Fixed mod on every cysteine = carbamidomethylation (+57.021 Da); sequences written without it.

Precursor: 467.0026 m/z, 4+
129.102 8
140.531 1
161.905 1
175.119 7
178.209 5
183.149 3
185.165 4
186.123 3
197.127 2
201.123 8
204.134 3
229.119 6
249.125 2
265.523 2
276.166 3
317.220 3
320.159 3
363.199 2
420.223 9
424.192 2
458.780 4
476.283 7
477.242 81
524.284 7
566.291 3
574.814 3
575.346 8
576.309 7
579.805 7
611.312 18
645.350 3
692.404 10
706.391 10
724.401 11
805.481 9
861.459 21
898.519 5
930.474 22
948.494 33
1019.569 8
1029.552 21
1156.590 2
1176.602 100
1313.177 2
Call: LRPEDIHSVEIVGGSTR
P(correct): 99%
PTMs: none
Molecular formula: C79H133N25O27
Calculated mass: 1863.9803 Da
Intensity explained: 79%
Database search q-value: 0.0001
Observed mass: 1863.981 Da
Order not shown by the fragments: L1-D5
Fragment annotation:
175.119  y1
276.166  y2
363.199  y3
420.223  y4
477.242  y5
576.309  y6
611.312  b5
724.401  b6
861.459  b7
948.494  b8
524.284  b9^2
1176.602  b10
645.350  b11^2
706.391  b6-H2O
930.474  b8-H2O
1029.552  b9-H2O
579.805  b10-H2O^2
201.123  internal-DI-CO
229.119  internal-DI

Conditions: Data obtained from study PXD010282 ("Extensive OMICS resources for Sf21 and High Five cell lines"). Species listed for the study: Spodoptera frugiperda and Trichoplusia ni. The digestion used trypsin. Peaks come from MaxQuant's processed lists, in which most multiply charged fragments are given as 1+.